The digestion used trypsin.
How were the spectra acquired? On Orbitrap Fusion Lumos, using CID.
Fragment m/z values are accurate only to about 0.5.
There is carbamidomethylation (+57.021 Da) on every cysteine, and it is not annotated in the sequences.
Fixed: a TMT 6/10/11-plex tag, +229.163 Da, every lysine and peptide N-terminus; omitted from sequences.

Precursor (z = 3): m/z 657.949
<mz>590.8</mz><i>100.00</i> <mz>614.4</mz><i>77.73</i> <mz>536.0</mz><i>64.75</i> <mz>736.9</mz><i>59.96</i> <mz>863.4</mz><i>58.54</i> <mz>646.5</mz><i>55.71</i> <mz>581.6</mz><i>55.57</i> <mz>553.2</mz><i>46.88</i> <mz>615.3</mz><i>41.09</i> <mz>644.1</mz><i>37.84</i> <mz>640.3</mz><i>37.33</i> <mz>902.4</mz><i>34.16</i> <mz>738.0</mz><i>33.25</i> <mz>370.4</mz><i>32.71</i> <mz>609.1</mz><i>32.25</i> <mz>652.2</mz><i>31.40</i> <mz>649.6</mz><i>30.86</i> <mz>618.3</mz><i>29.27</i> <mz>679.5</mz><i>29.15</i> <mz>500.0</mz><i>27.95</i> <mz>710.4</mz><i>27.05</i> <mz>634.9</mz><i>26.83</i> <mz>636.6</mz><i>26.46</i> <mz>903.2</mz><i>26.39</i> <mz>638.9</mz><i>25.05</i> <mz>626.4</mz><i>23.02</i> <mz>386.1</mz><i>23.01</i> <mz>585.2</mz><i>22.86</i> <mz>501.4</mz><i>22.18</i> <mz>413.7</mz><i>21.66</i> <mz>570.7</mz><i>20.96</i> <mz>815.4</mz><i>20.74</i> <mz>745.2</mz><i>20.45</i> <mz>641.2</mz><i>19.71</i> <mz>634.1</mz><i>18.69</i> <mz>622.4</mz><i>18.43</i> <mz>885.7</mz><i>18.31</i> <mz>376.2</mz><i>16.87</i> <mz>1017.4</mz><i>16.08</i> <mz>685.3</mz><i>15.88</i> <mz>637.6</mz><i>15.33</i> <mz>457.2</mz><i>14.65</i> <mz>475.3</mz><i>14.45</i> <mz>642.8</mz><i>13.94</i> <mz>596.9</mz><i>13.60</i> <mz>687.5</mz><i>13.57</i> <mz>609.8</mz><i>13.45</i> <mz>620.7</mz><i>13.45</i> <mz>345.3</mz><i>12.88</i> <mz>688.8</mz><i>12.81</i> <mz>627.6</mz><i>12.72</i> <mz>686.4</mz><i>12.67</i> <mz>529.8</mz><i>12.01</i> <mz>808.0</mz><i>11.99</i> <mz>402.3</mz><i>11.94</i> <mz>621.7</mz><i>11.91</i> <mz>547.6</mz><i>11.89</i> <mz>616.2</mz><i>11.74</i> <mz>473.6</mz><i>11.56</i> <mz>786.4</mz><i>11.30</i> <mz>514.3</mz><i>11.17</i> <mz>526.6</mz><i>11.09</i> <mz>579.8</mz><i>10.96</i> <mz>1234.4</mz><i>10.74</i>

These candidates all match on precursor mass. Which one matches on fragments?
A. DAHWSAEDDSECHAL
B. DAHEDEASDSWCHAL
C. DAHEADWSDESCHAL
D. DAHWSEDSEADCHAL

Best fit: D
Matching b and y ions: 9 for A, 8 for B, 7 for C and 16 for D.

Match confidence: high, 99%
Peak labels:
y7	815.4
y8	902.4
y9	1017.4
y12(2+)	710.4
b1	345.3
b3	553.2
b4(2+)	370.4
b5(2+)	413.7
b7(2+)	536.0
b9(2+)	644.1
b10(2+)	679.5
b11(2+)	736.9
b13(2+)	885.7
b13(3+)	590.8
b14(3+)	614.4
b9-18(2+)	634.9
precursor-18(3+)	652.2